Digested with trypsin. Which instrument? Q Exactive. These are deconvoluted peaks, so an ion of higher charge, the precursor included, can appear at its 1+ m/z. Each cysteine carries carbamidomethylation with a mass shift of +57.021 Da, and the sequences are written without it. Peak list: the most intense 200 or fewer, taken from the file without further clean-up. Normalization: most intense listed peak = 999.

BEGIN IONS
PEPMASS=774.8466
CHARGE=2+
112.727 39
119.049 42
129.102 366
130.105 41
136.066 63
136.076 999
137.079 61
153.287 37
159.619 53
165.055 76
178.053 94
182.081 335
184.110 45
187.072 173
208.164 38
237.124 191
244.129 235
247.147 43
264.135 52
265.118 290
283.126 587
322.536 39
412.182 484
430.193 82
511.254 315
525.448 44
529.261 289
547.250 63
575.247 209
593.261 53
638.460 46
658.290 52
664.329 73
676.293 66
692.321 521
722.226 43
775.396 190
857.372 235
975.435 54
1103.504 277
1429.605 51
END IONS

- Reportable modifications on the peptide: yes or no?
  No, none.

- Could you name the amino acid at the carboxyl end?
  Tyrosine (Y).

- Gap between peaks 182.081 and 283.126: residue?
  Difference 101.045, in line with threonine (T) (residue mass 101.048).

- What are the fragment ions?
  182.08 → y1+ +Y
283.13 → y2+ +T
857.37 → y7+
187.07 → b2+ +AD
430.19 → b4+ +DK
529.26 → b5+ +V
692.32 → b6+ +Y
975.44 → b9+ +PGE
1103.50 → b10+ +Q
265.12 → y2-H2O+
412.18 → b4-H2O+
511.25 → b5-H2O+
664.33 → a6+
244.13 → int DK
575.25 → int PGEQY
676.29 → int PGEQYT
136.08 → imm Y
137.08 → imm Y M+1

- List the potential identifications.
  ADDKVYPGEQYTY
Posterior probability: 0.99

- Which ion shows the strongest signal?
  The ion at m/z 136.076 is imm Y, corresponding to the immonium ion of tyrosine.